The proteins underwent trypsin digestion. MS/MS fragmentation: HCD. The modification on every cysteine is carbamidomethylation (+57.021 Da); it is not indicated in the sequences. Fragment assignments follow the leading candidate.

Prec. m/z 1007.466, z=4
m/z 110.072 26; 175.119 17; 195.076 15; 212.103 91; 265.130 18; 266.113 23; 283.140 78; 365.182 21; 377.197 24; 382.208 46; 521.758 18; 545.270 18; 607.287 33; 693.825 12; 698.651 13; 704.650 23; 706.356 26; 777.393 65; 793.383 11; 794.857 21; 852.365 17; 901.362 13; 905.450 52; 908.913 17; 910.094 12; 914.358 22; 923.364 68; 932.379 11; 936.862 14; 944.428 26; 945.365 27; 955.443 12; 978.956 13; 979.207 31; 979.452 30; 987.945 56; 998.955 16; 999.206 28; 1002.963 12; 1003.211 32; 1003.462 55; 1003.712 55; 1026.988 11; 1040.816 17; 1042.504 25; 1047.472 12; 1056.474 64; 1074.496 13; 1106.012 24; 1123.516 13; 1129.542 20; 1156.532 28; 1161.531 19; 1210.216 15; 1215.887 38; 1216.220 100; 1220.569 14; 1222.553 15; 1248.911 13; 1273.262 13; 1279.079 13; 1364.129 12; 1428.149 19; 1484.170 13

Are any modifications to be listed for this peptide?
Modifications to report: none.

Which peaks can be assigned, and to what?
110.072 -> imm H; 175.119 -> y1; 195.076 -> b2-17; 212.103 -> b2; 265.130 -> b3-18; 266.113 -> b3-17; 283.140 -> b3; 365.182 -> b4-17; 377.197 -> y3; 382.208 -> b4; 521.758 -> y9^2; 545.270 -> b5; 607.287 -> y5; 693.825 -> y12^2; 704.650 -> y19^3; 706.356 -> y6; 777.393 -> y7; 794.857 -> y14^2; 852.365 -> y15^2; 905.450 -> y8; 944.428 -> y17^2; 978.956 -> y36^4; 979.207 -> y36^4 13C; 979.452 -> y36^4 13C2; 987.945 -> y18^2; 1002.963 -> prec-18^4; 1003.211 -> prec-17^4; 1003.462 -> prec-17^4 13C; 1003.712 -> prec-17^4 13C2; 1026.988 -> b19^2; 1040.816 -> y29^3; 1042.504 -> y9; 1047.472 -> y19-18^2; 1056.474 -> y19^2; 1074.496 -> y30^3; 1123.516 -> y31^3; 1129.542 -> y10; 1156.532 -> y21^2; 1161.531 -> y32^3; 1215.887 -> y33^3; 1216.220 -> y33^3 13C; 1248.911 -> y34^3; 1279.079 -> y23^2; 1364.129 -> y25^2; 1428.149 -> y27^2; 1484.170 -> b28-18^2

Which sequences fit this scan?
1. NPAVYNFTHQGAGLNMTVHSALDSDEQSHQAVTEAMR, 99%